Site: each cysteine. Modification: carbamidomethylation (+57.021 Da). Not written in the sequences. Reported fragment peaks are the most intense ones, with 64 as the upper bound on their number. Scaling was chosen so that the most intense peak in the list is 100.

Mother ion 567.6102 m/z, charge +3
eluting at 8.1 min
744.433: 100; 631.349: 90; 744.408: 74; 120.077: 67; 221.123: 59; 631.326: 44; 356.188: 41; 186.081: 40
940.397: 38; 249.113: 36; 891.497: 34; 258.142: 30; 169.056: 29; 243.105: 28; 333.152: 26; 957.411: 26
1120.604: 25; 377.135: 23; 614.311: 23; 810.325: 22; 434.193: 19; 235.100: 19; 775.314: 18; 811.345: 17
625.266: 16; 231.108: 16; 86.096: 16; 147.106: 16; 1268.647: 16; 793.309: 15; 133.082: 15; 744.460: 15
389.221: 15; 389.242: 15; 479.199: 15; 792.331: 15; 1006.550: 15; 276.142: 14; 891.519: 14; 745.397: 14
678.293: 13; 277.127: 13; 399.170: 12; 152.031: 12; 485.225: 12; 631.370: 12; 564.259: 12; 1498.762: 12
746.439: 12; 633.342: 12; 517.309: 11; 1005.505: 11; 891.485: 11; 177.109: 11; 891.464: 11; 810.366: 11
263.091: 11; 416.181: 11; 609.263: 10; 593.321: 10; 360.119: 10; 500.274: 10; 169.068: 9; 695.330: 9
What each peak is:
y3 +IEK: 389.242
y4 +Q: 517.309
y5 +N: 631.349
y6 +L: 744.433
y7 +F: 891.497
b3 +GQF: 333.152
b6 +TFN: 695.330
b8 +DF: 957.411
y2-H2O: 258.142
y4-NH3: 500.274
y5-NH3: 614.311
b5-NH3: 564.259
b6-NH3: 678.293
b7-H2O: 792.331
b7-NH3: 793.309
b8-NH3: 940.397
Imm-L/I: 86.096
Top candidate: GQFTFNDFLNQIEK
ID confidence: 90%
Also possible: none
Formula: C78H113N19O24
Theoretical neutral mass: 1699.8206 Da
Error: -6.9 ppm
Explained intensity: 34%
Bonds covered: 7 of 13
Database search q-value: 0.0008
Protein: Signal recognition particle protein (ffh, P56005)
Precursor neutral mass: 1699.809 Da
Stretches of unproven order: G1-F3, T4-N6, I12-K14

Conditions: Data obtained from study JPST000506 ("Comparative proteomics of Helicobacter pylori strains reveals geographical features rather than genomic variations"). The sample: organism: Helicobacter pylori. The proteins were cleaved with trypsin.